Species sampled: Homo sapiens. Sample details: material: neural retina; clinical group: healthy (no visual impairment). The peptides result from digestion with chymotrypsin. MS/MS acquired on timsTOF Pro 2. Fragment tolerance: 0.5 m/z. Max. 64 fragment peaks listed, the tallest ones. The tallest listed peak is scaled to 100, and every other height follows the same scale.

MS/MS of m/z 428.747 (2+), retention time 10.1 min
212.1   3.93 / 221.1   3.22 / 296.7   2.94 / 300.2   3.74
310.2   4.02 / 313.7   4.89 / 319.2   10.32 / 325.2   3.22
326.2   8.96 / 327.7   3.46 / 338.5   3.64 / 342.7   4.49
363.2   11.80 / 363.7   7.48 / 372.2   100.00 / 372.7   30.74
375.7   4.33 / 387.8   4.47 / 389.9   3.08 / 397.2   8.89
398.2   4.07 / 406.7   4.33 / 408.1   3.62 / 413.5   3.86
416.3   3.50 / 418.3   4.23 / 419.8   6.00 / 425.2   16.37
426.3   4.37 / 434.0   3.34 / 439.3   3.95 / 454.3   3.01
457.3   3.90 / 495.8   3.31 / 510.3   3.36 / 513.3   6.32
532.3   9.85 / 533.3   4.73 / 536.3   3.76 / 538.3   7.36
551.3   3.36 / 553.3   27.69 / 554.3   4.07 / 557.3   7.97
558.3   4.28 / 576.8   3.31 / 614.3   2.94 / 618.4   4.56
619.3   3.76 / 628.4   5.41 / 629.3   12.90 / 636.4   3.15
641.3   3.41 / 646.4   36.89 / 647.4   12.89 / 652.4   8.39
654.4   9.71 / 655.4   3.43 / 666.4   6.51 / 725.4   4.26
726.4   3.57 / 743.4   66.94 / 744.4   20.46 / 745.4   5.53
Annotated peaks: y3 = 319.2, y4 = 418.3, y5 = 532.3, y6 = 646.4, y7 = 743.4, y7++ = 372.2, b3 = 325.2, b4 = 439.3, b5 = 538.3, b6 = 666.4, y6-H2O = 628.4, y6-NH3 = 629.3, y7-H2O = 725.4, y7-H2O++ = 363.2, y5 isotope = 533.3, y6 isotope = 647.4, y7 isotope = 744.4
Proposed peptides:
1) IPNNVKTA | 50%
2) LPNNVKTA | 50%
Observed mass: 855.479 Da